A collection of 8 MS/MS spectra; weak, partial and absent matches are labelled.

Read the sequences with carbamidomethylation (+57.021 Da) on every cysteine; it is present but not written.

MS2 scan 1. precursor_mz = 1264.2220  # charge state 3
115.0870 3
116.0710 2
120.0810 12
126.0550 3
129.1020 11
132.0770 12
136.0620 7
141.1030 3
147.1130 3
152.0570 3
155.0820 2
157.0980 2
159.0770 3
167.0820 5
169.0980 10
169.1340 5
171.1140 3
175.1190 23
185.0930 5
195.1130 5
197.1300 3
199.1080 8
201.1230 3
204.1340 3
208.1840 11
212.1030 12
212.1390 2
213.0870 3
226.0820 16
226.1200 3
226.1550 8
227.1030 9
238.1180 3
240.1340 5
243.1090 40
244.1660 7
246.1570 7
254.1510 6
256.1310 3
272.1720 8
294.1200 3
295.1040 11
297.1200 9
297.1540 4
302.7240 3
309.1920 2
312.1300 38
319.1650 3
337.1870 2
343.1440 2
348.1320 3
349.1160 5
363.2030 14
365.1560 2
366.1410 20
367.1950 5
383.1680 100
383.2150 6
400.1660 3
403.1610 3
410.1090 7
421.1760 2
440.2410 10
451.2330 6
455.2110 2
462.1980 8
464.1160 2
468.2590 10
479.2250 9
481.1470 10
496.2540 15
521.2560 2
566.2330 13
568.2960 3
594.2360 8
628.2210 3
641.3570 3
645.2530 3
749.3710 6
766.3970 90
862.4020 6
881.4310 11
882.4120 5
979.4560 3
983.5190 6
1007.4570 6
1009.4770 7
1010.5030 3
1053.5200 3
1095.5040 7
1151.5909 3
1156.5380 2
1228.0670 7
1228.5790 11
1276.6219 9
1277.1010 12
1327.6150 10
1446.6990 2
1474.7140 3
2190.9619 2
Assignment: NQS(ph)AIPNMGMGGPPPAPSAGASGSTFGNFQDPTQGHAR via the M+1 peak
Conf.: leaning, 80%
Alternative assignments: NQS(ph)AIPN(deam)MGMGGPPPAPSAGASGSTFGNFQDPTQGHAR [doubtful, 10%]
A deamidated peptide is hard to tell from a heavier isotope of the unmodified one.
Organism: Neurospora crassa
Assigned peaks (first sequence):
Imm-F: 120.0810
int PA-28: 141.1030
int GP: 155.0820
int PS-28: 157.0980
int SA: 159.0770
int PS-18: 167.0820
int PA: 169.0980
int PT-28: 171.1140
y1: 175.1190
int PS: 185.0930
int PP: 195.1130
int PT: 199.1080
int PN: 212.1030
int DP: 213.0870
b2-17: 226.0820
int APS-18: 238.1180
b2: 243.1090
y2: 246.1570
int APS: 256.1310
b3-98: 312.1300
int PNM: 343.1440
int PPPA: 363.2030
b4-98: 383.1680
y3: 383.2150
int PNMG: 400.1660
b3: 410.1090
y4: 440.2410
b4-17: 464.1160
b4: 481.1470
b5-98: 496.2540
a5: 566.2330
y5: 568.2960
b5: 594.2360
y7-17: 749.3710
y7: 766.3970
y8: 881.4310
y9: 1009.4770
y22(2+): 1095.5040
y10: 1156.5380
y25(2+): 1228.0670
y25(2+) 13C: 1228.5790
y26(2+): 1276.6219
y12: 1327.6150

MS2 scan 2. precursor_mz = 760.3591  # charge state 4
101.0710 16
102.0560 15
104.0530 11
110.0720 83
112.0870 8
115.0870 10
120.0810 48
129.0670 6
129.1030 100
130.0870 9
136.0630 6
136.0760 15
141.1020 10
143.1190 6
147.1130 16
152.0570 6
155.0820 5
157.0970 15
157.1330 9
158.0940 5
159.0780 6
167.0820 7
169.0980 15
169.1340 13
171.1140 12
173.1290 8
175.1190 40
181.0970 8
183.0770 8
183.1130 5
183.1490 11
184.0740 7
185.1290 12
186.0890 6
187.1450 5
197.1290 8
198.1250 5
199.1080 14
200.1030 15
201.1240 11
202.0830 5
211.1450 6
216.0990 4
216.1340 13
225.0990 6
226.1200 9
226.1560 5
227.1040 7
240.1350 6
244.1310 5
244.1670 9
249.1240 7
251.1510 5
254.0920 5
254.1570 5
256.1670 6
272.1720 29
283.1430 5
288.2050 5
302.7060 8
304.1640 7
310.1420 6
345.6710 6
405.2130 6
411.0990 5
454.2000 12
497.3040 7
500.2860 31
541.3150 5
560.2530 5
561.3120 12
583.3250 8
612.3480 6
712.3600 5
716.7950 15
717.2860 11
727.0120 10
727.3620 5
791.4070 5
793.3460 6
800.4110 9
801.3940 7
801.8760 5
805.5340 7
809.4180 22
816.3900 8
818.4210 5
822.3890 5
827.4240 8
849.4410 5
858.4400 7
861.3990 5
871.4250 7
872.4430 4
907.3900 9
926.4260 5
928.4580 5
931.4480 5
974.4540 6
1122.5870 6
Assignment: GVSPRPIEGTGASKPSGHNNGEPET(ph)PVER via the M+2 peak
Conf.: tentative, 40%
Alternative assignments: GVSPRPIEGTGASKPSGHNN(deam)GEPET(ph)PVER via the M+1 peak [tentative, 40%]; GVSPRPIEGTGASKPSGHN(deam)NGEPET(ph)PVER via the M+1 peak [doubtful, 10%]
A deamidated peptide is hard to tell from a heavier isotope of the unmodified one.
Organism: Neurospora crassa
Assigned peaks (first sequence):
Imm-E: 102.0560
Imm-H: 110.0720
Imm-R-17: 112.0870
a2: 129.1030
b2: 157.0970
y1-17: 158.0940
y1: 175.1190
int GTG: 216.0990
a3: 216.1340
b3-18: 226.1200
b3: 244.1310
y2: 304.1640
y7-98(2+): 405.2130
y7(2+): 454.2000
y4: 500.2860
y5-98: 583.3250
y6-98: 712.3600
y7-98: 809.4180
b18-18(2+): 849.4410
b18(2+): 858.4400
y7: 907.3900
b12: 1122.5870

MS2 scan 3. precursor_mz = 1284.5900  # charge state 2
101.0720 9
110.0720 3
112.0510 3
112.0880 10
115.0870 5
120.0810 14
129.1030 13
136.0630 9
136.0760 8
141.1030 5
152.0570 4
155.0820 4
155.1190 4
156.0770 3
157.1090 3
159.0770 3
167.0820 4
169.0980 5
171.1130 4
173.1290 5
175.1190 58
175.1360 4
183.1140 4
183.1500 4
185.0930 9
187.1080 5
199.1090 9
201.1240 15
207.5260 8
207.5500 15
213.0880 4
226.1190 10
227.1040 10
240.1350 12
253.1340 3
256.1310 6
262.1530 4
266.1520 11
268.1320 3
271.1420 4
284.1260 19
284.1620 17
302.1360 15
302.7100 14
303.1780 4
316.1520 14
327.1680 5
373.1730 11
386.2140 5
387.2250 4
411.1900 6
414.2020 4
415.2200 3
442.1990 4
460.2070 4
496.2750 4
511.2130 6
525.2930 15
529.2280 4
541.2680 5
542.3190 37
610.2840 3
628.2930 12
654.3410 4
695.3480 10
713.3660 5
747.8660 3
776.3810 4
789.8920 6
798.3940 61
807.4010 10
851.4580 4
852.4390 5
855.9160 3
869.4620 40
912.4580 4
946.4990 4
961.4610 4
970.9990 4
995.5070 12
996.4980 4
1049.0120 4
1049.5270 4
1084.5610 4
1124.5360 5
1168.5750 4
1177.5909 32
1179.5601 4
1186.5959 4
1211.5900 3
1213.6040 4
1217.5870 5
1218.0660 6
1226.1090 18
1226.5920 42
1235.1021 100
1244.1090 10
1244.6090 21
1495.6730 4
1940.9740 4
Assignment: DSVASSVLDTLQEEGS(ph)PTEPNRR via the M+1 peak
Conf.: confident, 98%
Calculated mass: 2566.1548 Da; Explained intensity: 54%; Cleavages seen: 6 of 22; Organism: Neurospora crassa; Residues whose order the peaks leave open: D1-V3, S6-S16, P17-E19, P20-R22
Assigned peaks:
Imm-Q: 101.0720
Imm-R-17: 112.0880
y1-18: 157.1090
int AS: 159.0770
int SV-18: 169.0980
int VA: 171.1130
y1: 175.1190
int SV: 187.1080
int PT: 199.1090
int EP: 227.1040
b3-18: 284.1260
b3: 302.1360
b4: 373.1730
int SSVL: 387.2250
int SVLD: 415.2200
b5-18: 442.1990
b5: 460.2070
y4-17: 525.2930
b6-18: 529.2280
y4: 542.3190
b7-18: 628.2930
y5-17: 654.3410
int PTEPNR: 695.3480
y13-98(2+): 747.8660
y14-98(2+): 798.3940
y7-18: 851.4580
y7-17: 852.4390
y15-98(2+): 855.9160
y7: 869.4620
y16-98(2+): 912.4580
y9-98: 995.5070
y19-98(2+): 1049.0120
y22-98(2+): 1177.5909
y22-17(2+): 1218.0660
precursor-98(2+): 1235.1021

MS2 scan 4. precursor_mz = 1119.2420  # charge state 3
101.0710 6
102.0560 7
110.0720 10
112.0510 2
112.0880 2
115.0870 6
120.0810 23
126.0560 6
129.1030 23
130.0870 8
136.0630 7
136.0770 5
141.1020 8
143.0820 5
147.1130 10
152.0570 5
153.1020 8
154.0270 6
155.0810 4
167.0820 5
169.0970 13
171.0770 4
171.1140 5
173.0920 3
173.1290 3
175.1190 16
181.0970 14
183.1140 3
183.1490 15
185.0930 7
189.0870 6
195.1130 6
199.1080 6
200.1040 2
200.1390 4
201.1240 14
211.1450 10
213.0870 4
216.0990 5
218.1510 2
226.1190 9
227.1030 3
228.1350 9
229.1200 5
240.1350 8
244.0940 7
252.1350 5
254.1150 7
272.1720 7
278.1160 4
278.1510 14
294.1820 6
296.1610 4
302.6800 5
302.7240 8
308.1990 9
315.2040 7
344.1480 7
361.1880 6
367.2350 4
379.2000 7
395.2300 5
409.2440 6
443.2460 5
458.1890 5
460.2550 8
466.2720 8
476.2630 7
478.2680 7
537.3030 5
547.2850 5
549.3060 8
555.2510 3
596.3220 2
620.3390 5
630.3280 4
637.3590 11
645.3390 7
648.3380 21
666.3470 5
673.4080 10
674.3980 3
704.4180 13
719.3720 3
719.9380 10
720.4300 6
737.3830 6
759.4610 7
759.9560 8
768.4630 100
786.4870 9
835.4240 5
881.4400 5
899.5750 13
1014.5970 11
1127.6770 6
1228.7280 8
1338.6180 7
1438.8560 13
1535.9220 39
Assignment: TST(ph)PPTVAASGAENLDDIPPLTLDILTTRPAK
Conf.: tentative, 45%
Alternative assignments: TSTPPTVAAS(ph)GAENLDDIPPLTLDILTTRPAK [doubtful, 20%]; TSTPPT(ph)VAASGAENLDDIPPLTLDILTTRPAK [doubtful, 15%]; TS(ph)TPPTVAASGAENLDDIPPLTLDILTTRPAK [doubtful, 5%]
Same sequence; the site is what is uncertain.
Organism: Neurospora crassa
Assigned peaks (first sequence):
Imm-E: 102.0560
Imm-R-17: 112.0880
y1-18: 129.1030
y1-17: 130.0870
y1: 147.1130
b2-18: 171.0770
b2: 189.0870
y2-18: 200.1390
y2-17: 201.1240
int ASG: 216.0990
y2: 218.1510
int PPT-18: 278.1510
int PPT: 296.1610
int IPP: 308.1990
y3: 315.2040
int LDD: 344.1480
int PPTV: 395.2300
int PPLT: 409.2440
int NLDD: 458.1890
int PPTVAA: 537.3030
int PPLTLD: 637.3590
b7-98: 666.3470
y6: 673.4080
y13(2+): 719.9380
b8-98: 737.3830
y14-18(2+): 759.4610
y14-17(2+): 759.9560
y14(2+): 768.4630
y7: 786.4870
y8: 899.5750
y9: 1014.5970
y10: 1127.6770
y11: 1228.7280
y13: 1438.8560
y14: 1535.9220

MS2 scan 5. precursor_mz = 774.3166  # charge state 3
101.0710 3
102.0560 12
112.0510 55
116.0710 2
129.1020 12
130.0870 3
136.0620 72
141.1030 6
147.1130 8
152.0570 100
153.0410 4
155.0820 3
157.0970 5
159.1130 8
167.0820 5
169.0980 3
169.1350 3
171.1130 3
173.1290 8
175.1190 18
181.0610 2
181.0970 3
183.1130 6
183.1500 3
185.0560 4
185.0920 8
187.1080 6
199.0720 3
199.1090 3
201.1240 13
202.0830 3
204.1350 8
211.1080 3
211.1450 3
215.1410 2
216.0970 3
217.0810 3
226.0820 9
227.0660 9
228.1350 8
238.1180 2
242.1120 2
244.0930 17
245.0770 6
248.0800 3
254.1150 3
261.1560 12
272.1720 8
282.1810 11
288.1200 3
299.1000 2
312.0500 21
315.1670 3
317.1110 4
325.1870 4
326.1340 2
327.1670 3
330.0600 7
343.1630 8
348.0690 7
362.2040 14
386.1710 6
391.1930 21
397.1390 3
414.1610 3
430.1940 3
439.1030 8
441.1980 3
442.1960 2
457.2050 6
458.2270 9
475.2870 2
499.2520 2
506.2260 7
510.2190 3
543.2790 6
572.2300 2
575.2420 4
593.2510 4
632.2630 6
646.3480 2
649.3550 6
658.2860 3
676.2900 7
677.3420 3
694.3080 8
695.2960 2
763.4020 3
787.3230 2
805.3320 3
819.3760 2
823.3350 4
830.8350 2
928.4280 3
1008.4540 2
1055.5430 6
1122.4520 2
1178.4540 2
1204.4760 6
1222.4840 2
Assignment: ISVQDPSSNATS(ph)DNETSDSER via the M+2 peak
Conf.: tentative, 55%
Alternative assignments: ISVQDPSSNAT(ph)SDNETSDSER via the M+2 peak [doubtful, 35%]
Same sequence; the site is what is uncertain.
Organism: Neurospora crassa
Assigned peaks (first sequence):
Imm-Q: 101.0710
Imm-E: 102.0560
a2: 173.1290
y1: 175.1190
b2-18: 183.1130
b2: 201.1240
b3-18: 282.1810
y5-18(2+): 288.1200
y3: 391.1930
y4: 506.2260
b5: 543.2790
y5-18: 575.2420
y5: 593.2510
y6-18: 676.2900
y6: 694.3080
y7-18: 805.3320
y7: 823.3350
b9: 928.4280
y11-98: 1222.4840

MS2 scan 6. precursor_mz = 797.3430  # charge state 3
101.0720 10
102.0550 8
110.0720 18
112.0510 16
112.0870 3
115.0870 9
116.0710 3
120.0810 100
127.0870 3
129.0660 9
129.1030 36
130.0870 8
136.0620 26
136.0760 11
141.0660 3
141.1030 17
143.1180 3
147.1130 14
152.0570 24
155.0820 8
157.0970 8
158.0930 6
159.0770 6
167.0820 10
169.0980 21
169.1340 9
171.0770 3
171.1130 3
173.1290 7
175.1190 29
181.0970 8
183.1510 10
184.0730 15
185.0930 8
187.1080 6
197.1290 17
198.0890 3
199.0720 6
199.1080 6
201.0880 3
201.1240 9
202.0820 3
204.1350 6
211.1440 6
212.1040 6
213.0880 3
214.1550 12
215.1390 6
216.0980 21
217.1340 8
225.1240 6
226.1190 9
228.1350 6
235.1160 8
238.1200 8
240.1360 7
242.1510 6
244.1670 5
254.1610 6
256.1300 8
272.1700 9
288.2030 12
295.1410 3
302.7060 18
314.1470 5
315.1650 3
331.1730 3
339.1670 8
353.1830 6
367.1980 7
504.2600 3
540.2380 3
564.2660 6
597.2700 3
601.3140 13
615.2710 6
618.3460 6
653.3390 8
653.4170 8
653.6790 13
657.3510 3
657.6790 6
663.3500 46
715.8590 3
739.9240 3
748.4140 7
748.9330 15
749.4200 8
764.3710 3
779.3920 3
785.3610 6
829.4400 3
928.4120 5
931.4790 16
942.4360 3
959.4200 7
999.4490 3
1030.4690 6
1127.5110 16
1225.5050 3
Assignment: QLNSDGPFSAFPASSDS(ph)PHYGK via the M+1 peak
Conf.: leaning, 80%
Alternative assignments: QLNSDGPFSAFPASS(ph)DSPHYGK via the M+1 peak [doubtful, 10%]; QLNSDGPFSAFPAS(ph)SDSPHYGK via the M+1 peak [doubtful, 10%]
Same sequence; the site is what is uncertain.
Organism: Neurospora crassa
Assigned peaks (first sequence):
a1: 101.0720
Imm-H: 110.0720
Imm-F: 120.0810
y1-18: 129.1030
y1-17: 130.0870
Imm-Y: 136.0760
y1: 147.1130
y2-17: 187.1080
y2: 204.1350
a2: 214.1550
b2-17: 225.1240
int PAS-18: 238.1200
b2: 242.1510
int PAS: 256.1300
int LNS: 315.1650
b3-17: 339.1670
y3: 367.1980
y4: 504.2600
b5-18: 540.2380
y11-98(2+): 564.2660
b6-18: 597.2700
y5: 601.3140
b6: 615.2710
y7-98: 785.3610
b9-18: 928.4120
y9-98: 959.4200
b10-18: 999.4490
y10-98: 1030.4690
y11-98: 1127.5110
y11: 1225.5050

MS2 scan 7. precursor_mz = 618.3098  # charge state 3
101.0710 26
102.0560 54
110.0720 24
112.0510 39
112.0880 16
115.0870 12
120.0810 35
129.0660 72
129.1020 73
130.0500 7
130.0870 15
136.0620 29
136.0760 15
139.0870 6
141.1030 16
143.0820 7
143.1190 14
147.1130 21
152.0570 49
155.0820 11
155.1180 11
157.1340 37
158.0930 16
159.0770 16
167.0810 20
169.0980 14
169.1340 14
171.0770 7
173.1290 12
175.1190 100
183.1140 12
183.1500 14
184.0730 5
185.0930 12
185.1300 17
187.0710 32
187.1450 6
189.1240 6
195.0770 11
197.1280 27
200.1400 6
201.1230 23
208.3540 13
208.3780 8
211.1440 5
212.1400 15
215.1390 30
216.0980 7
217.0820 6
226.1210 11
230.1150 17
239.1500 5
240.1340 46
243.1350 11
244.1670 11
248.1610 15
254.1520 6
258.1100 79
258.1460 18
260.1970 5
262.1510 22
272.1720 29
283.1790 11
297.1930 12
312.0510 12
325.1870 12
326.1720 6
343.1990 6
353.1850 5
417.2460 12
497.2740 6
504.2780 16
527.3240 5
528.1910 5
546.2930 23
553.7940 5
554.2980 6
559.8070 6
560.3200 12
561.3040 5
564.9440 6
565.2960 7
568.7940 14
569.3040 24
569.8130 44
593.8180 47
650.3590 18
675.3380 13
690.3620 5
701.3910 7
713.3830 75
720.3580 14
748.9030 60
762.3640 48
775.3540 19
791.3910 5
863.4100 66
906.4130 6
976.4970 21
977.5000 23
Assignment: GSIAGS(ph)IGSAGGRPISAASR via the M+1 peak
Conf.: fairly confident, 90%
Calculated mass: 1850.9000 Da; Explained intensity: 25%; Cleavages seen: 7 of 19; Organism: Neurospora crassa; Residues whose order the peaks leave open: G1-I3, G5-S6, G8-R13, P14-A18
Assigned peaks:
Imm-R-17: 112.0880
y1-17: 158.0930
y1: 175.1190
int GSA: 216.0980
int SAA: 230.1150
b3-18: 240.1340
b3: 258.1460
y2: 262.1510
int ISAA: 343.1990
y13(2+): 593.8180
y14(2+): 650.3590
y7: 701.3910
y16-98(2+): 713.3830
y17-98(2+): 748.9030
y16(2+): 762.3640

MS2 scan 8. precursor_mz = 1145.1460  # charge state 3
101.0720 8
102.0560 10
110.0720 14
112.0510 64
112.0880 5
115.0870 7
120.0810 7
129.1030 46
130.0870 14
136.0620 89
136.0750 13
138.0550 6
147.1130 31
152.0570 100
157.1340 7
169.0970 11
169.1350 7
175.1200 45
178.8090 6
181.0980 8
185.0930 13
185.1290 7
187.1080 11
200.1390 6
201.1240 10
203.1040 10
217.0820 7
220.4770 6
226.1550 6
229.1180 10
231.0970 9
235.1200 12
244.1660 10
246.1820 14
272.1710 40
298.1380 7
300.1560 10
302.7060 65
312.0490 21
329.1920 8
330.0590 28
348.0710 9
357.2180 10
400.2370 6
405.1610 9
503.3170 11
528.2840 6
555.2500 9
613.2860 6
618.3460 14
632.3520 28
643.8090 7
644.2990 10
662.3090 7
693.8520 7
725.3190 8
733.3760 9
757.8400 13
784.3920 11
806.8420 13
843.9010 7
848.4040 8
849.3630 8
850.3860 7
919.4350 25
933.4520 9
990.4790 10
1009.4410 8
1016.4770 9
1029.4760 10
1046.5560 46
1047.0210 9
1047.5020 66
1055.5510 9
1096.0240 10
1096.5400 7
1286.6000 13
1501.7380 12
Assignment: TEPHS(ph)GNVS(ph)EAGDLASTTDVASVGAADDDKEVK via the M+1 peak
Conf.: doubtful, 15%
Alternative assignments: TEPHS(ph)GNVSEAGDLASTTDVAS(ph)VGAADDDKEVK via the M+1 peak [doubtful, 10%]; TEPHSGNVS(ph)EAGDLASTTDVAS(ph)VGAADDDKEVK via the M+1 peak [doubtful, 10%]; TEPHS(ph)GNVSEAGDLAS(ph)TTDVASVGAADDDKEVK via the M+1 peak [doubtful, 5%]
Same sequence; the site is what is uncertain.
Assigned peaks (first sequence):
Imm-E: 102.0560
Imm-H: 110.0720
y1-18: 129.1030
y1-17: 130.0870
y1: 147.1130
a2: 203.1040
b2: 231.0970
y2: 246.1820
a3: 300.1560
y3-18: 357.2180
int STTD: 405.1610
y4: 503.3170
y5: 618.3460
y13-18(2+): 643.8090
y13-17(2+): 644.2990
y14-17(2+): 693.8520
y6: 733.3760
y7: 848.4040
y8: 919.4350
y9: 990.4790
y10-18: 1029.4760
y10: 1047.5020

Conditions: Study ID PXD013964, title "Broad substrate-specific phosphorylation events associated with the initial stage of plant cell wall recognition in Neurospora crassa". Taxon: Neurospora crassa. Protease used: trypsin. Mass spectrometer used: Q Exactive.